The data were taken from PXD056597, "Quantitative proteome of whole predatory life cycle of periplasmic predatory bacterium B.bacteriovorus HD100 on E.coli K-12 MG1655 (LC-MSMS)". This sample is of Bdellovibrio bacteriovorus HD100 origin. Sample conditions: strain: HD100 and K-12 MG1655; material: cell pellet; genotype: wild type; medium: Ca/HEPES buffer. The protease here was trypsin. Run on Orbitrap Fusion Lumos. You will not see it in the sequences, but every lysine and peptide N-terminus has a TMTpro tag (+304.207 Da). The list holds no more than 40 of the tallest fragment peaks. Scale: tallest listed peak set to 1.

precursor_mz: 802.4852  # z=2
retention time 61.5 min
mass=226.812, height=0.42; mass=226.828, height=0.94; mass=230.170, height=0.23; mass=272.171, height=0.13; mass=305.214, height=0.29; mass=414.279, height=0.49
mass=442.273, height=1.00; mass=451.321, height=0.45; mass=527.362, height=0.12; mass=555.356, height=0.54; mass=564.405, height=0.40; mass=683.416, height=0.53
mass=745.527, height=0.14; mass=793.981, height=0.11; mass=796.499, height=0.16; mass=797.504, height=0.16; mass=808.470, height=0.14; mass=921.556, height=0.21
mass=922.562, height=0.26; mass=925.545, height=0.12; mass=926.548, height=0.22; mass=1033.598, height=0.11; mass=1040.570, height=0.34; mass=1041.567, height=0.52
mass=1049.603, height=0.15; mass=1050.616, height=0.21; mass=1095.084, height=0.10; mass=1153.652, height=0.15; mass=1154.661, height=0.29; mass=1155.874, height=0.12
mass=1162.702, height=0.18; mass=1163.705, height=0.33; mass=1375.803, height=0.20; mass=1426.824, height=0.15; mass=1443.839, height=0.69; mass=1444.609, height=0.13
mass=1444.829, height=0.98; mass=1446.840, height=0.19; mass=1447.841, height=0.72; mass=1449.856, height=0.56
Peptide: HIQLEDLK (confidence 99%)
Theoretical neutral mass: 1602.9590 Da
Intensity explained: 41%
Cleavages seen: 7 of 7
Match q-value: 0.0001
From protein: Pyridoxine 5'-phosphate synthase (pdxJ, Q3V7R4)
Position in protein: 55-62
Observed mass: 1602.956 Da
Residues the ladder does not order: none
Fragment assignments: 305.214 [whole tag], 414.279 [a1], 442.273 [b1], 451.321 [y1], 527.362 [a2], 555.356 [b2], 564.405 [y2], 683.416 [b3], 793.981 [prec-NH3(2+)], 796.499 [b4], 797.504 [b4 isotope], 808.470 [y4], 921.556 [y5], 925.545 [b5], 1040.570 [b6], 1153.652 [b7], 1162.702 [y7]